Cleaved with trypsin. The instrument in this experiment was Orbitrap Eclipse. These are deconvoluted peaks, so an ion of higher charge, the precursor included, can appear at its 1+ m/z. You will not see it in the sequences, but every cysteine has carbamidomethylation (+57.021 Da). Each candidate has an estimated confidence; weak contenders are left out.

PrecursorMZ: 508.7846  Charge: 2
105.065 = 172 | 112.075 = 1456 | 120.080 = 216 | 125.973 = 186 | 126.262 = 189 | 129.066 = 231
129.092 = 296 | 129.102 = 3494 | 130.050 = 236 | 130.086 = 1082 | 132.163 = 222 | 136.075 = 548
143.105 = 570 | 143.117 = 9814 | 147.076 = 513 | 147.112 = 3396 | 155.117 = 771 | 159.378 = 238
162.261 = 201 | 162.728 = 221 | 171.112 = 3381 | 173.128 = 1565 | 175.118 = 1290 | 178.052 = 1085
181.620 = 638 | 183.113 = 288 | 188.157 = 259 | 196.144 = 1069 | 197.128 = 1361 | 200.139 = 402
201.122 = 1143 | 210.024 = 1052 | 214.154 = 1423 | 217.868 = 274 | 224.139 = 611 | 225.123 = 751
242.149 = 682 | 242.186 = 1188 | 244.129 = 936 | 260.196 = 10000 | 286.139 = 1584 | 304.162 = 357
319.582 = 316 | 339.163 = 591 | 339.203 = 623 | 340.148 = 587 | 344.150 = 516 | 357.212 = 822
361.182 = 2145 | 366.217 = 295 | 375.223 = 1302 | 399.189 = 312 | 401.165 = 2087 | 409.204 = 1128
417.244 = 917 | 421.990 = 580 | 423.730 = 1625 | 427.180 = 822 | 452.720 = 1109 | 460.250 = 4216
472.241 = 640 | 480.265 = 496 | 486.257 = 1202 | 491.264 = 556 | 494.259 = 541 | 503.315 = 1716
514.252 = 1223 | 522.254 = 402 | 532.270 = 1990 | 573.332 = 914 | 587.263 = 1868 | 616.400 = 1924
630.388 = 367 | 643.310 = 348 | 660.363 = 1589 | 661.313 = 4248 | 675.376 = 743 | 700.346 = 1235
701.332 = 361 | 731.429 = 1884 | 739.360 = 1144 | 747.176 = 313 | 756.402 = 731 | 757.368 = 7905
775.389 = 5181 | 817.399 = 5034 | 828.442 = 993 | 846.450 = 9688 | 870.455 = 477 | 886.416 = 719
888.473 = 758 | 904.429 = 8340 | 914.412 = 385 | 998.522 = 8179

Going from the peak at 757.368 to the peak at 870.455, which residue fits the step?
The step is 113.087; leucine or isoleucine (L/I) has residue mass 113.084 and matches it.

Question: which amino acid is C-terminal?
K (lysine).

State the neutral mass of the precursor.
1015.555 Da, i.e. (m/z − 1.00728) × 2.

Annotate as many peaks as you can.
y1	147.112
y2	260.196
y3	375.223
y4	503.315
y5	616.400
y6	731.429
y6 2+	366.217
y7	846.450
y7 2+	423.730
b2	171.112
b3	286.139
b4	401.165
b5	514.252
b7	757.368
b8	870.455
y1-H2O	129.102
y1-NH3	130.086
y2-H2O	242.186
y3-H2O	357.212
y7-H2O	828.442
b7-H2O	739.360
a2	143.117
a5	486.257
int. KD	244.129
int. DDIK	472.241

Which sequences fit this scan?
GLDDIKDLK (high, 99%)

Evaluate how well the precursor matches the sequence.
Compared with the calculated m/z (508.7848), the error amounts to -0.3 ppm.